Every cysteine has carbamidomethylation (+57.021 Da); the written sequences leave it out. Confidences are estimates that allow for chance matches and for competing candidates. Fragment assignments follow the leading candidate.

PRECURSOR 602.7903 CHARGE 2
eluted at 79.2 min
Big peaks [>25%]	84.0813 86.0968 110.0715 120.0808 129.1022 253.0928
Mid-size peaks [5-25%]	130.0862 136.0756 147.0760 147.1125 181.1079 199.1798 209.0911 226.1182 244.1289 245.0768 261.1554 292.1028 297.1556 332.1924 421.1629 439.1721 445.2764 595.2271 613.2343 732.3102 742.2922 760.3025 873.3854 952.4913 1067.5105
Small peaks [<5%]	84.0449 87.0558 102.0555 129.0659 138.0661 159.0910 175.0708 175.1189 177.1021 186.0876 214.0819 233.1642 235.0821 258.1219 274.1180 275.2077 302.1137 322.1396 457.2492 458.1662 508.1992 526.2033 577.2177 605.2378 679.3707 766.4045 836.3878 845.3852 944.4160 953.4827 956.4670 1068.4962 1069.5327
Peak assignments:
147.1125 → y(1) +K
261.1554 → y(2) +N
332.1924 → y(3) +A
445.2764 → y(4) +I
679.3707 → y(6) +SF
766.4045 → y(7) +S
952.4913 → y(8) +W
1067.5105 → y(9) +D
253.0928 → b(2) +HD
439.1721 → b(3) +W
526.2033 → b(4) +S
613.2343 → b(5) +S
760.3025 → b(6) +F
873.3854 → b(7) +I
944.4160 → b(8) +A
129.1022 → y(1)-H2O
130.0862 → y(1)-NH3
244.1289 → y(2)-NH3
235.0821 → b(2)-H2O
421.1629 → b(3)-H2O
595.2271 → b(5)-H2O
742.2922 → b(6)-H2O
732.3102 → a(6)
147.0760 → SS-CO internal
175.0708 → SS internal
186.0876 → AN internal
274.1180 → WS internal
302.1137 → DW internal
322.1396 → SSF internal
84.0813 → imm K-NH3
86.0968 → imm L/I
87.0558 → imm N
110.0715 → imm H
120.0808 → imm F
159.0910 → imm W
Rank 1: HDWSSFIANK
How sure: 99%
Other contenders: none
Formula: C55H77N15O16
Intensity explained: 79%
Cleavages seen: 9 of 9
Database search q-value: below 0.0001
Protein match: Glutathione reductase, chloroplastic (GR, P48640)
Measured neutral mass: 1203.566 Da
Residues whose order the peaks leave open: none

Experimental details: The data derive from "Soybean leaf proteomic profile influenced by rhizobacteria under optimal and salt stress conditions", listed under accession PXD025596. The sample under study is from Glycine max. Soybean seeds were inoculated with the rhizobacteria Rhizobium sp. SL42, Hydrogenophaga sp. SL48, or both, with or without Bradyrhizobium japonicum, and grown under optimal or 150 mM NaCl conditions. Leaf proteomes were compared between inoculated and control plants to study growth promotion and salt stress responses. Sample conditions: material: leaf; setting: growth chamber, vermiculite; time: 28 days after planting. Digestion was done with trypsin. Instrument used: Q Exactive HF.